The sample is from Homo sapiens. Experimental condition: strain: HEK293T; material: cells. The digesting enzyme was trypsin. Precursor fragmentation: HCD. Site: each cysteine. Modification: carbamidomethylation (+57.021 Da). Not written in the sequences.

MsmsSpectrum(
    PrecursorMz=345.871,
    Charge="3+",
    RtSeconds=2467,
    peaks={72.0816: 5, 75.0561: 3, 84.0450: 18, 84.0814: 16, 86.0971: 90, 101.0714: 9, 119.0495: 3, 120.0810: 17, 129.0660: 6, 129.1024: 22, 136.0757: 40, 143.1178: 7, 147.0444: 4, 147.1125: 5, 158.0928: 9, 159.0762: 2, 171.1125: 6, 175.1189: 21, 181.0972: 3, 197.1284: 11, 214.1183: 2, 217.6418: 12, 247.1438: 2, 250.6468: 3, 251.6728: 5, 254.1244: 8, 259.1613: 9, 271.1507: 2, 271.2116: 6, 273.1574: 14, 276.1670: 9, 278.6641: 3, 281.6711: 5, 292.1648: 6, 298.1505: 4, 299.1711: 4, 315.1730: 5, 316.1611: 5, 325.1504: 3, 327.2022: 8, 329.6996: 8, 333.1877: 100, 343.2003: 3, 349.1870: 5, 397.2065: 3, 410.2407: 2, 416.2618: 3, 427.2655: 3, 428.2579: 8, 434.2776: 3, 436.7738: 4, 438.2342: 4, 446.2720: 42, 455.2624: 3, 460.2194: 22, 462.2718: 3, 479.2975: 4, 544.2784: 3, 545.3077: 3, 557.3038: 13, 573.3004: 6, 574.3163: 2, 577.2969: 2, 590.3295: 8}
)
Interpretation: YKGLQIGTR
P(correct): 99%
Theoretical neutral mass: 1034.5873 Da; Organism: Homo sapiens; Neutral mass: 1034.591 Da; Residues the ladder does not order: none
Peak annotations:
175.12: y1
276.17: y2
333.19: y3
446.27: y4
436.77: y8 2+
292.16: b2
349.19: b3
462.27: b4
590.33: b5
158.09: y1-NH3
316.16: y3-NH3
428.26: y4-H2O
557.30: y5-NH3
278.66: y5-H2O 2+
573.30: b5-NH3
434.28: a4
143.12: int GL-CO
159.08: int GT
171.11: int GL
299.17: int GLQ
427.27: int KGLQ
84.05: imm(Q-NH3)
84.08: imm(K-NH3)
86.10: imm(L/I)
101.07: imm(Q)
136.08: imm(Y)